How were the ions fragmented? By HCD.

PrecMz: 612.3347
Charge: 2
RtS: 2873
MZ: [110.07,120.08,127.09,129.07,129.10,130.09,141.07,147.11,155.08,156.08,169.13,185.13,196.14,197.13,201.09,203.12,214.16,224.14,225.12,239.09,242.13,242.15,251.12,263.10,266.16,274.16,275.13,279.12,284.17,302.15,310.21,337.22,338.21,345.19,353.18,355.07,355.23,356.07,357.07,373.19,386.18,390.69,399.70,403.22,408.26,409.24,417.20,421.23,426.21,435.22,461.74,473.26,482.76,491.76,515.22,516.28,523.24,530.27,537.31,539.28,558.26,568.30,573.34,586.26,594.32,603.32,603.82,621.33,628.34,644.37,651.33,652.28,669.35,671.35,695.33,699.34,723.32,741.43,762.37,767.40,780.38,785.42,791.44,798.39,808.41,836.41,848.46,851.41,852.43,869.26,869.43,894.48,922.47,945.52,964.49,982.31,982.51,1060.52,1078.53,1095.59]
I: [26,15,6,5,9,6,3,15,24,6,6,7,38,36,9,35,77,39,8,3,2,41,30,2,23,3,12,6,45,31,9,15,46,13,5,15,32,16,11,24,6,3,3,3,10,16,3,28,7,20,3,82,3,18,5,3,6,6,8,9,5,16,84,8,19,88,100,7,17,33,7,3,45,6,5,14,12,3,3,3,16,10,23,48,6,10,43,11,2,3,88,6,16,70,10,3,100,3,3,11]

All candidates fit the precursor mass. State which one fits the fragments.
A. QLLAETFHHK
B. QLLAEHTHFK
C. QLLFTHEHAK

Chosen: A (QLLAETFHHK).

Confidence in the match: 99%
Peaks accounted for: 147.11 is y1, 284.17 is y2, 421.23 is y3, 568.30 is y4, 669.35 is y5, 798.39 is y6, 399.70 is y6 2+, 869.43 is y7, 435.22 is y7 2+, 982.51 is y8, 491.76 is y8 2+, 1095.59 is y9, 242.15 is b2, 355.23 is b3, 539.28 is b9 2+, 129.10 is y1-H2O, 130.09 is y1-NH3, 266.16 is y2-H2O, 651.33 is y5-H2O, 780.38 is y6-H2O, 390.69 is y6-H2O 2+, 851.41 is y7-H2O, 426.21 is y7-H2O 2+, 964.49 is y8-H2O, 482.76 is y8-H2O 2+, 224.14 is b2-H2O, 225.12 is b2-NH3, 337.22 is b3-H2O, 338.21 is b3-NH3, 408.26 is b4-H2O, 409.24 is b4-NH3, 537.31 is b5-H2O, 785.42 is b7-H2O, 922.47 is b8-H2O, 461.74 is b8-H2O 2+, 1060.52 is b9-NH3, 530.27 is b9-H2O 2+, 214.16 is a2, 603.32 is parent-H2O 2+, 603.82 is parent-NH3 2+, 185.13 is int. LA, 201.09 is int. AE, 275.13 is int. HH, 386.18 is int. TFH, 515.22 is int. ETFH, 523.24 is int. TFHH, 110.07 is H immonium, 120.08 is F immonium